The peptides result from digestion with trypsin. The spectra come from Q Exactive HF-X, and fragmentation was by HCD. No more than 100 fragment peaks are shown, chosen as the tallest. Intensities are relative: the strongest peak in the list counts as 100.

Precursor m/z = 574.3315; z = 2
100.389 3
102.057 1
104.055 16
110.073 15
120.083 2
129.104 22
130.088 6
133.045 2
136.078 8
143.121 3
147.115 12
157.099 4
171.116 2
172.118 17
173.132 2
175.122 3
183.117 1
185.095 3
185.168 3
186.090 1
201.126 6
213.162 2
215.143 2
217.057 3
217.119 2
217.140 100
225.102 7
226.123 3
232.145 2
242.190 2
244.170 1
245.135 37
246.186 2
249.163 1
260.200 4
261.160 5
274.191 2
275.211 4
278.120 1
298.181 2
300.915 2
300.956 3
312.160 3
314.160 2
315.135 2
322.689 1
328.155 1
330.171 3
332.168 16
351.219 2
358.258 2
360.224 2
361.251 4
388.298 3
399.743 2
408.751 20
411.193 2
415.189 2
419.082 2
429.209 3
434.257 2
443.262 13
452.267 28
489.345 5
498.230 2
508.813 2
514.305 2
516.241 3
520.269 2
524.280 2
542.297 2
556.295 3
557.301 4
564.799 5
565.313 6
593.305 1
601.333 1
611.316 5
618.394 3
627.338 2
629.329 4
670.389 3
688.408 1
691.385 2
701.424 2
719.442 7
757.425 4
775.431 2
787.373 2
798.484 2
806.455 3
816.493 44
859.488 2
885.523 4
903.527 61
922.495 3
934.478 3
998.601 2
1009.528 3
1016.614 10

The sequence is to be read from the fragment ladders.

A precursor at m/z 574.3315 with charge 2+ means a neutral mass of 1146.648 Da.

With water plus a proton (19.018) as the starting point, the y ladder from the C-terminus reads:
y1 147.115: +128.097 = K
y2 275.211: +128.096 = K
y3 388.298: +113.087 = L/I
y4 489.345: +101.047 = T
y5 618.394: +129.049 = E
y6 719.442: +101.048 = T
y7 816.493: +97.051 = P
y8 903.527: +87.034 = S
y9 1016.614: +113.087 = L/I
Last y ion to MH+: 131.04 = M

b ions read from the N-terminal end; the starting point is a proton (1.007):
b2 245.135: +244.128 = a gap, perhaps F + P, or L/I + M
b3 332.168: +87.033 = S

It matches MLSPTETLKK, which is 1146.632 Da by calculation. These steps cannot tell L from I.

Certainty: confident, 99%
Peak identities:
| m/z | ion |
|---|---|
| 102.057 | Imm-E |
| 104.055 | Imm-M |
| 129.104 | y1-18 |
| 130.088 | y1-17 |
| 147.115 | y1 |
| 157.099 | SP-28 internal |
| 173.132 | LS-28 internal |
| 183.117 | LS-18 internal |
| 185.095 | SP internal |
| 201.126 | LS internal |
| 215.143 | TL internal |
| 217.140 | a2 |
| 242.190 | LK internal |
| 245.135 | b2 |
| 275.211 | y2 |
| 298.181 | LSP internal |
| 314.160 | b3-18 |
| 328.155 | PTE internal |
| 332.168 | b3 |
| 351.219 | y6-18^2 |
| 360.224 | y6^2 |
| 388.298 | y3 |
| 399.743 | y7-18^2 |
| 408.751 | y7^2 |
| 415.189 | SPTE internal |
| 443.262 | y8-18^2 |
| 452.267 | y8^2 |
| 489.345 | y4 |
| 508.813 | y9^2 |
| 618.394 | y5 |
| 670.389 | PTETLK internal |
| 701.424 | y6-18 |
| 719.442 | y6 |
| 798.484 | y7-18 |
| 816.493 | y7 |
| 885.523 | y8-18 |
| 903.527 | y8 |
| 998.601 | y9-18 |
| 1016.614 | y9 |